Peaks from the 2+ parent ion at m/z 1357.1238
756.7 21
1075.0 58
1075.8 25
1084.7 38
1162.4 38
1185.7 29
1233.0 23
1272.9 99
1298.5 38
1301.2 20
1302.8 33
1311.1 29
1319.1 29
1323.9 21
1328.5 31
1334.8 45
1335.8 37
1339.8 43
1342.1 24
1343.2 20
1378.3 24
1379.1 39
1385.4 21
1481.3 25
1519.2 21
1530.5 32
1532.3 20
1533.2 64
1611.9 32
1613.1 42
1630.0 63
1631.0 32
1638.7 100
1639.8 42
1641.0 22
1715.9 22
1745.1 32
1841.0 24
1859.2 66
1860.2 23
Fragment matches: y9 (1185.7), y10 (1272.9), y15 (1859.2), b7 (756.7), y15-H2O (1841.0), y8 or b10 (1084.7), y13 or b15 (1630.0), y14 or b16 (1745.1), y15 M+1 (1860.2)
Candidates, best first:
  DDIELVAVNDPFISTDYM[Oxidation]AYMFK 55%
  DDIELVAVNDPFISTDYMAYM[Oxidation]FK 35%
Neutral mass: 2712.233 Da

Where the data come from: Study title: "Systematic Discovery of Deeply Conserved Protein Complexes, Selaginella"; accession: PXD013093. Sample origin: Selaginella moellendorffii. Conditions of this sample: run type: fraction series; material: green tissue; extract: native protein extract, size exclusion chromatography; fraction: SEC fraction 20. The digesting enzyme was trypsin. The peptides were measured on Orbitrap Fusion Lumos. The fragment scans are low resolution (about ±0.5 m/z).